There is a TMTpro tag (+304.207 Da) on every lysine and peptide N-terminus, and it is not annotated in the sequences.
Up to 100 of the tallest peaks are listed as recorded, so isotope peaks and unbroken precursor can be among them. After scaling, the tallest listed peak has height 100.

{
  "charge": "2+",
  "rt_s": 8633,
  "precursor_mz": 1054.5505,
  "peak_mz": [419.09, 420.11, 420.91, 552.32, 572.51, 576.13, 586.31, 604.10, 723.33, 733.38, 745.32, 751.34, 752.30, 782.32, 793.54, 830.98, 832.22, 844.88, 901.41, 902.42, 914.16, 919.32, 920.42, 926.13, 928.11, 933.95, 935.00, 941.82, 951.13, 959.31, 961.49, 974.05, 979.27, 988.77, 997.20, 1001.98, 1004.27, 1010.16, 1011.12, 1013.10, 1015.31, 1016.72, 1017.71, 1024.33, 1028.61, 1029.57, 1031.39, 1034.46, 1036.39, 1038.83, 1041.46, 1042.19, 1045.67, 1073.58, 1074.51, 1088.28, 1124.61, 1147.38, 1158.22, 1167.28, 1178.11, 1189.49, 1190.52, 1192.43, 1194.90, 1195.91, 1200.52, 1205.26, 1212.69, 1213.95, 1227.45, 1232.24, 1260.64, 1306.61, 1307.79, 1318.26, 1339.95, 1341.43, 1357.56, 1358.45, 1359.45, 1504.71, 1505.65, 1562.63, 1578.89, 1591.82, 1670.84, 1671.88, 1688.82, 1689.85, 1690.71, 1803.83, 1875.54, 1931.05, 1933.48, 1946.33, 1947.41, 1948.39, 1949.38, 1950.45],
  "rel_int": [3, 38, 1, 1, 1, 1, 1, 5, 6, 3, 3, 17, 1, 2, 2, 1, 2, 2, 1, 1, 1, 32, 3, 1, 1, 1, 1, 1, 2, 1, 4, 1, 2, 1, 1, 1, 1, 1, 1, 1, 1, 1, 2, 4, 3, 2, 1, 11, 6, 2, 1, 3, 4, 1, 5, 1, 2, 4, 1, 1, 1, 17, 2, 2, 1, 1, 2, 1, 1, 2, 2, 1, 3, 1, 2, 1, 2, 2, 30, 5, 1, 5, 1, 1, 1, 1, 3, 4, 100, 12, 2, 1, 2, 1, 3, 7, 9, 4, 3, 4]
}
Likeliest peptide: DPSFPLIDSSSQNQIR
Conf.: 0.99
Elemental formula: C85[13C]7H147N23[15N]2O31; Share of listed intensity explained: 70%; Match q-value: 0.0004; Organism: Mus musculus; Precursor neutral mass: 2107.086 Da; Order not fixed by the main ion series: P2-S3, S11-R16
Assignments:
- y6, 745.32
- y8, 919.32
- y9, 1034.46
- y10, 1147.38
- y11, 1260.64
- y12, 1357.56
- y13, 1504.71
- y15, 1688.82
- y15++, 844.88
- b1, 420.11
- b3, 604.10
- b4, 751.34
- b6, 961.49
- b7, 1074.51
- b8, 1189.49
- y15-H2O, 1670.84
- y15-NH3, 1671.88
- b4-H2O, 733.38
- a4, 723.33
- parent-H2O++, 1045.67
- b4 13C, 752.30
- y8 13C, 920.42
- b8 13C, 1190.52
- y12 13C, 1358.45
- y13 13C, 1505.65
- y15 13C, 1689.85

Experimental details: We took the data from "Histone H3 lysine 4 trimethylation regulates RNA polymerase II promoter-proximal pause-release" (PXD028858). This one is from Mus musculus. Sample details: strain: E14 embryonic stem cells, DPY30-mAID; material: cells; extract: immunoprecipitate; mixed conditions: vehicle (DMSO) 0 h and auxin 8 h; anti-RNA polymerase II and IgG control pull-downs. Protein digestion was performed with trypsin. Spectra were recorded on Orbitrap Fusion Lumos using CID fragmentation. MS2 resolution: low (0.5 m/z tolerance).